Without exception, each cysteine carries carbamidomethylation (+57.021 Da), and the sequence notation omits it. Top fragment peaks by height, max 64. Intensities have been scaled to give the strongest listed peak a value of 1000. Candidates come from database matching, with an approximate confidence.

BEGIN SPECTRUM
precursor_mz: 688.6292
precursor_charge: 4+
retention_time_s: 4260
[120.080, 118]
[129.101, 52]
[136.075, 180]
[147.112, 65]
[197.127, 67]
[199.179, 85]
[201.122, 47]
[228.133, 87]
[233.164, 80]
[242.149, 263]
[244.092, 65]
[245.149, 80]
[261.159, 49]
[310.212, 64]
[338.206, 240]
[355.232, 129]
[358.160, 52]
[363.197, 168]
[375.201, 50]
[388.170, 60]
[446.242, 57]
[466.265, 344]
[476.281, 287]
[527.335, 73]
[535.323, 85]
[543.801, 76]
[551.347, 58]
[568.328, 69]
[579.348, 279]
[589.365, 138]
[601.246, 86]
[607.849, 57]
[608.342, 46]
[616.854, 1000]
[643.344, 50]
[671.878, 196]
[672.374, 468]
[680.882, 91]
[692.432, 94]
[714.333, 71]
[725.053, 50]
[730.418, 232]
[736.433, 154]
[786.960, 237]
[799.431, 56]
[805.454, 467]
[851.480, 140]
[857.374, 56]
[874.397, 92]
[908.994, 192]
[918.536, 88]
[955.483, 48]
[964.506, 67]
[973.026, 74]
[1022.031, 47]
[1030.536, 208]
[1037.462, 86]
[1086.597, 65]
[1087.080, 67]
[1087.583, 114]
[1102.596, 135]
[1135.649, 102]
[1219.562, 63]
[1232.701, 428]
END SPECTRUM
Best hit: (pyro)-QILQILDQDELVQPPLDKFPYKK [secure]
Error: -0.6 ppm; Explained intensity: 68%; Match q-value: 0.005; Observed mass: 2750.488 Da
Ions assigned:
616.854,y10++
672.374,y11-NH3++
1232.701,y10+
466.265,b4+
579.348,b5+
242.149,internal LQ
338.206,b3+
786.960,y13++
730.418,y12++
1030.536,y17++
671.878,y11-H2O++
908.994,y15++
136.075,immonium Y
851.480,y14++
355.232,internal ILQ
120.080,immonium F
1087.583,y18++ iso1
1135.649,y9+
692.432,b6+
680.882,y11++
228.133,y5+++
535.323,y4+
973.026,y16++
568.328,y9++
197.127,a2+
964.506,y16-NH3++
1087.080,y18++
147.112,y1+
244.092,internal DQ
310.212,a3+
607.849,y10-H2O++
129.101,y1-H2O+
358.160,internal DEL
725.053,y18+++
1022.031,y17-NH3++
608.342,y10-NH3++

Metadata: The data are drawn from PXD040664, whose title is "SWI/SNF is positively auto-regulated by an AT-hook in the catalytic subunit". The sample derives from Saccharomyces cerevisiae. Conditions of this sample: material: purified SWI/SNF complex bound to nucleosomes; treatment: BS3 crosslinking; dose: 115 uM BS3; time: 2 h crosslinking. Enzyme used for proteolysis: trypsin. MS/MS on LTQ Orbitrap Elite, fragmentation by HCD.